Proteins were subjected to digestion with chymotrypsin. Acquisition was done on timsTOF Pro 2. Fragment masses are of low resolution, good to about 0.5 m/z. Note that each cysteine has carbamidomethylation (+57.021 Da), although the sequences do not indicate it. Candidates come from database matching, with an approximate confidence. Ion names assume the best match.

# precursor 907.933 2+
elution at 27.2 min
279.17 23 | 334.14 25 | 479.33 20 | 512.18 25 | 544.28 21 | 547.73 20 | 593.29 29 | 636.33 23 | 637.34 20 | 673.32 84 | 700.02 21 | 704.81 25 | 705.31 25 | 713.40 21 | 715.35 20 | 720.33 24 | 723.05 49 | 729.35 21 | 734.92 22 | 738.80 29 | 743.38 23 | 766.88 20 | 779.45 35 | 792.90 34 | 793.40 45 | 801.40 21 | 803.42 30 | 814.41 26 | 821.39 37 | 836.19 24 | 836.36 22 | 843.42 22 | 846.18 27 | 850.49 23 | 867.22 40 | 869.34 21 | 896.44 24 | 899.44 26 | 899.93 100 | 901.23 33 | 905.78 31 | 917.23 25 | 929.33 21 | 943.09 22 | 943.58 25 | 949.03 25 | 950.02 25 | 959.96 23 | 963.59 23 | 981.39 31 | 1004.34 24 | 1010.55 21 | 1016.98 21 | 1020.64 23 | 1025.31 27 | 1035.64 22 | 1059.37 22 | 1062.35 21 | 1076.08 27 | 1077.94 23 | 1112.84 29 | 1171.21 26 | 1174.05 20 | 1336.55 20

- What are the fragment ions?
  y(4) = 479.33, y(8) = 779.45, y(9) +A = 850.49, y(12)^2 +EYE = 636.33, y(15)^2 +QGQ = 792.90, b(5) = 544.28, b(6) +E = 673.32, b(7) +Y = 836.19, b(13) = 1336.55

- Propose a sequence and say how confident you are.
  #1 MVQGQEYEAGGSVIHPL | secure, 99%

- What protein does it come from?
  Prenylcysteine oxidase 1 (PCYOX1, Q9UHG3), residues 79 to 95.

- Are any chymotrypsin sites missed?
  The count is 1, after Y7.

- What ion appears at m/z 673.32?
  The signal at m/z 673.32 corresponds to b(6), namely the first 6 residues (MVQGQE), charge 1+.